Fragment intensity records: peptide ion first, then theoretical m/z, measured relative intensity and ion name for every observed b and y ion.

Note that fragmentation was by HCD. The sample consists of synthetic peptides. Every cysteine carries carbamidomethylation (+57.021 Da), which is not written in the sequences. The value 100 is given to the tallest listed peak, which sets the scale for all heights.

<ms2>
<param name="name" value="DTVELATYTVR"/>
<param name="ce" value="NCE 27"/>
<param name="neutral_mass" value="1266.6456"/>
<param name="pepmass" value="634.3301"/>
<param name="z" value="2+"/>
<masses>1051.578 952.510 823.467 730.362 710.383 639.346 629.314 558.277 538.298 526.293 445.193 375.235 316.150 274.187 217.082 175.119</masses>
<heights>17 84 74 2 100 52 4 9 18 2 32 10 14 3 21 6</heights>
<assignment>"y(9)" "y(8)" "y(7)" "b(7)" "y(6)" "y(5)" "b(6)" "b(5)" "y(4)" "y(9)++" "b(4)" "y(3)" "b(3)" "y(2)" "b(2)" "y(1)"</assignment>
</ms2>

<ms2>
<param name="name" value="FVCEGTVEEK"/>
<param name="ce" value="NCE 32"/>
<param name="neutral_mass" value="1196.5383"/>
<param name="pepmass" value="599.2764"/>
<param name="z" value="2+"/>
<masses>1050.477 951.409 791.378 662.336 605.314 525.742 504.266 476.208 407.175 405.198 276.155 247.144 147.113</masses>
<heights>8 100 30 50 7 3 14 20 10 19 16 31 8</heights>
<assignment>"y(9)" "y(8)" "y(7)" "y(6)" "y(5)" "y(9)++" "y(4)" "y(8)++" "b(3)" "y(3)" "y(2)" "b(2)" "y(1)"</assignment>
</ms2>

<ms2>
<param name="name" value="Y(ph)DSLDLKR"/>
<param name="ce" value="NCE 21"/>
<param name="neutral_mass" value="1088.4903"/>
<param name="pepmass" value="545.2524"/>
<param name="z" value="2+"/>
<masses>915.386 846.468 787.291 731.441 674.207 644.409 559.180 531.325 446.096 423.738 416.298 366.224 359.064 303.214 175.119</masses>
<heights>2 2 9 24 20 16 3 40 11 12 28 100 17 15 20</heights>
<assignment>"b(7)" "y(7)" "b(6)" "y(6)" "b(5)" "y(5)" "b(4)" "y(4)" "b(3)" "y(7)++" "y(3)" "y(6)++" "b(2)" "y(2)" "y(1)"</assignment>
</ms2>

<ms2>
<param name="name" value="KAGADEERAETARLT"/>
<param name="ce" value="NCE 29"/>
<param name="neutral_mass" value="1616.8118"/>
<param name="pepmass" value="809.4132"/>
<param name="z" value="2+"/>
<masses>1229.576 1175.601 1158.539 1057.491 1046.559 917.516 857.411 761.415 749.884 745.366 709.847 701.310 693.342 690.378 681.336 645.818 615.291 588.304 572.267 561.336 529.249 523.783 460.288 459.262 443.225 389.251 328.198 233.150</masses>
<heights>3 8 8 19 8 9 9 19 38 25 24 14 91 6 3 9 5 100 11 28 2 20 5 11 19 3 2 3</heights>
<assignment>"b(12)" "y(10)" "b(11)" "b(10)" "y(9)" "y(8)" "b(8)" "y(7)" "b(14)++" "y(14)++" "y(13)++" "b(7)" "b(13)++" "y(6)" "y(12)++" "y(11)++" "b(12)++" "y(10)++" "b(6)" "y(5)" "b(10)++" "y(9)++" "y(4)" "y(8)++" "b(5)" "y(3)" "b(4)" "y(2)"</assignment>
</ms2>

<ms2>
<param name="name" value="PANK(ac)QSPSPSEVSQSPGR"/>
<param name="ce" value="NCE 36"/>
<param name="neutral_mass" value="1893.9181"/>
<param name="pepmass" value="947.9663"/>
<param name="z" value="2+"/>
<masses>1612.792 1442.687 1314.628 1227.596 1130.544 1043.512 946.459 859.427 730.384 668.336 631.316 581.304 544.284 522.259 453.246 416.225 329.193 283.140 232.140 175.119 169.097</masses>
<heights>4 16 59 100 11 32 3 4 15 7 19 11 5 3 31 15 20 22 1 4 13</heights>
<assignment>"y(15)" "y(14)" "y(13)" "y(12)" "y(11)" "y(10)" "y(9)" "y(8)" "y(7)" "b(6)" "y(6)" "b(5)" "y(5)" "y(10)++" "b(4)" "y(4)" "y(3)" "b(3)" "y(2)" "y(1)" "b(2)"</assignment>
</ms2>

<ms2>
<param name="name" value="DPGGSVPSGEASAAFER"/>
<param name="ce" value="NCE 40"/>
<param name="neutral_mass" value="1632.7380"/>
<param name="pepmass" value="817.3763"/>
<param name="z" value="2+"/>
<masses>1421.666 1364.644 1307.623 1220.591 1121.522 1024.469 937.437 880.416 751.373 680.336 593.304 561.265 522.267 513.230 451.230 414.162 327.130 304.162 270.108 213.087 175.119</masses>
<heights>3 2 3 5 100 16 10 2 19 8 6 2 7 8 5 28 21 4 18 19 30</heights>
<assignment>"y(15)" "y(14)" "y(13)" "y(12)" "y(11)" "y(10)" "y(9)" "y(8)" "y(7)" "y(6)" "y(5)" "y(11)++" "y(4)" "b(6)" "y(3)" "b(5)" "b(4)" "y(2)" "b(3)" "b(2)" "y(1)"</assignment>
</ms2>

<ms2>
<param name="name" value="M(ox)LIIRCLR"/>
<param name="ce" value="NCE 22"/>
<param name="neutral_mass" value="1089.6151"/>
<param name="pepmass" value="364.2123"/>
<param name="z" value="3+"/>
<masses>472.297 448.234 415.755 374.211 359.213 302.671 288.203 261.127 175.119</masses>
<heights>40 3 100 2 48 14 1 3 3</heights>
<assignment>"y(7)++" "y(3)" "y(6)++" "b(3)" "y(5)++" "y(4)++" "y(2)" "b(2)" "y(1)"</assignment>
</ms2>

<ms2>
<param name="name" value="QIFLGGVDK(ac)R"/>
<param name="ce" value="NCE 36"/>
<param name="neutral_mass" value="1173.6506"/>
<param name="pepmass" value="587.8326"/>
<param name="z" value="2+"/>
<masses>1046.599 933.515 786.447 673.363 616.341 559.320 460.251 389.218 345.224 242.150 175.119</masses>
<heights>3 71 40 100 17 3 7 9 84 21 10</heights>
<assignment>"y(9)" "y(8)" "y(7)" "y(6)" "y(5)" "y(4)" "y(3)" "b(3)" "y(2)" "b(2)" "y(1)"</assignment>
</ms2>